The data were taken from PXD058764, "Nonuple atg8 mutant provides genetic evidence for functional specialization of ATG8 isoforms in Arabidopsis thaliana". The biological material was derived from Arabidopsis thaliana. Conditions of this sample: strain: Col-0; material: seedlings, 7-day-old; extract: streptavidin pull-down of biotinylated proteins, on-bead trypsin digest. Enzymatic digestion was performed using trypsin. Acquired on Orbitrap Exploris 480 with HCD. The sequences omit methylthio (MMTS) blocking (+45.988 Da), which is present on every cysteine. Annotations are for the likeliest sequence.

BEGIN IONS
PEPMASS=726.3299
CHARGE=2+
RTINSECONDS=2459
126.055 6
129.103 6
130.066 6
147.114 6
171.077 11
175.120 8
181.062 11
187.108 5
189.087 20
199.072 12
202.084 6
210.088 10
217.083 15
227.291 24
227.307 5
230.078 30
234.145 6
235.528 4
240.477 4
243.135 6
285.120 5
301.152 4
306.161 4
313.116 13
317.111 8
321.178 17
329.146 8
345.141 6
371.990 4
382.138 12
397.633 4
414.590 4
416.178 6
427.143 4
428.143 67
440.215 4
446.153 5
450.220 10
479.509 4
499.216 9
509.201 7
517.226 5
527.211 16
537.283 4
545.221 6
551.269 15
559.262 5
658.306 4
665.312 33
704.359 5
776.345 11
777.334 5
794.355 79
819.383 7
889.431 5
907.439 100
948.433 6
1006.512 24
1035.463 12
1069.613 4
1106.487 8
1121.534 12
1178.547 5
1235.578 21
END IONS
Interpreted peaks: 147.114 y1 | 234.145 y2 | 321.178 y3 | 450.220 y4 | 551.269 y5 | 665.312 y6 | 794.355 y7 | 907.439 y8 | 1006.512 y9 | 1121.534 y10 | 1178.547 y11 | 1235.578 y12 | 217.083 b2 | 446.153 b5 | 545.221 b6 | 658.306 b7 | 129.103 y1-18 | 776.345 y7-18 | 777.334 y7-17 | 889.431 y8-18 | 199.072 b2-18 | 313.116 b4-18 | 428.143 b5-18 | 527.211 b6-18 | 189.087 a2 | 517.226 a6 | 202.084 SGG internal | 230.078 GGD internal | 243.135 IE internal | 317.111 SGGD internal | 329.146 GGDV internal | 345.141 ENT internal
Proposed peptide: ESGGDVIENTESSK 99%
Mods: none | Chemical formula: C57H94N16O28 | Precursor mass error: +2.0 ppm | Bond coverage: 12 of 13 | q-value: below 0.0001 | Residues the ladder does not order: E1-S2